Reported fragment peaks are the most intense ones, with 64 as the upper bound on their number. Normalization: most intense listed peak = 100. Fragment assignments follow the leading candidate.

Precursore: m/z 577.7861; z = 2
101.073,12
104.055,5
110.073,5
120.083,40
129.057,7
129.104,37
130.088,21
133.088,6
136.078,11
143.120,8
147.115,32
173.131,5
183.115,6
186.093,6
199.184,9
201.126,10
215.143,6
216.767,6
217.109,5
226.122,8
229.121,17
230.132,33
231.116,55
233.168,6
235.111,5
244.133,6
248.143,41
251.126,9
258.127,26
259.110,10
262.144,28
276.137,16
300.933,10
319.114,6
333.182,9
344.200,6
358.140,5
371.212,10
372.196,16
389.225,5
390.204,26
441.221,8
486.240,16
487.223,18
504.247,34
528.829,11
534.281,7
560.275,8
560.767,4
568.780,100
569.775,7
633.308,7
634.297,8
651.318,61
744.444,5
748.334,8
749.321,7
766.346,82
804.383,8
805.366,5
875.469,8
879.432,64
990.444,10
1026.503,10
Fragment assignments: y(1) (147.115); y(2) (262.144); y(3) (333.182); y(4) (390.204); y(7) (766.346); y(8) (879.432); y(9) (1026.503); b(2) (276.137); b(3) (389.225); b(4) (504.247); b(5) (651.318); y(1)-H2O (129.104); y(1)-NH3 (130.088); y(2)-H2O (244.133); y(7)-NH3 (749.321); b(2)-H2O (258.127); b(2)-NH3 (259.110); b(3)-H2O (371.212); b(3)-NH3 (372.196); b(4)-H2O (486.240); b(4)-NH3 (487.223); b(5)-H2O (633.308); b(5)-NH3 (634.297); b(6)-NH3 (748.334); b(7)-H2O (804.383); b(7)-NH3 (805.366); b(9)-H2O (990.444); a(1) (101.073); a(2) (248.143); precursor-H2O++ (568.780); int. LD-CO (201.126); int. LD (229.121); int. NGAD (358.140); imm(F) (120.083)
Plausible peptides:
  QFLDFNGADK (very strong, 99%)
Modifications: none
Elemental formula: C52H75N13O17
Error: +14.9 ppm
Intensity explained: 74%
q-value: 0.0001
Neutral mass: 1153.558 Da
Stretches of unproven order: none

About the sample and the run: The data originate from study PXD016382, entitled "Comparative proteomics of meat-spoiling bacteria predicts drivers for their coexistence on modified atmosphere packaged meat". Sample conditions: material: bacterial cells; medium: meat simulation medium; time: exponential growth phase. Digestion was done with trypsin. Fragmentation: HCD; instrument: Q Exactive HF-X.